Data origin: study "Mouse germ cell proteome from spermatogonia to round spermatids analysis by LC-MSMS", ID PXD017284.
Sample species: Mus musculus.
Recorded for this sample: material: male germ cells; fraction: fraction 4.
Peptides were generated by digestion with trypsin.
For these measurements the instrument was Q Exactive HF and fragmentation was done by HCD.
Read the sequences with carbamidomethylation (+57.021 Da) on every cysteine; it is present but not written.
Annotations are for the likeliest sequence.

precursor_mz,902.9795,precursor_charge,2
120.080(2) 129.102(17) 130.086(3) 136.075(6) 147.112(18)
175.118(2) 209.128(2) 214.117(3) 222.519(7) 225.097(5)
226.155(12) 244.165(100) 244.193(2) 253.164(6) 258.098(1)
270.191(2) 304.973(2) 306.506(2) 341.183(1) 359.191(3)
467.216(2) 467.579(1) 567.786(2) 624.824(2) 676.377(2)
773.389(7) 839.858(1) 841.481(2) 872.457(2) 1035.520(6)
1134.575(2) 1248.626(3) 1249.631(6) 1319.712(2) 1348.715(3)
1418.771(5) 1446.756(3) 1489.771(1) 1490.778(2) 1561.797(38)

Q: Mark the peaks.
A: y1 +K = 147.112, y2 +P = 244.165, y3 +D = 359.191, b2 +LR = 270.191, b6 = 773.389, b7 +V = 872.457, b8 +Y = 1035.520, b10 +VN = 1248.626, b10++ = 624.824, b12 +VV = 1446.756, b13 +D = 1561.797, y1-H2O = 129.102, y1-NH3 = 130.086, y2-H2O = 226.155, y3-H2O = 341.183, b2-NH3 = 253.164, a12 = 1418.771, int(VN) = 214.117, Imm-Y = 136.075

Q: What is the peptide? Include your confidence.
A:
1. LRPYQDVYVNVVDPK [almost certain, 99%]

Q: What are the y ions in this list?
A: y1, y2 and y3.

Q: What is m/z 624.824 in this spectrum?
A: The ion b10++ accounts for m/z 624.824: the first 10 residues (LRPYQDVYVN), charge 2+.

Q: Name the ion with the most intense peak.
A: Ion: y2. m/z: 244.165. Corresponds to the last 2 residues (PK), charge 1+.

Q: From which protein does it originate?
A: GATOR1 complex protein DEPDC5 (Depdc5, P61460), residues 79 to 93.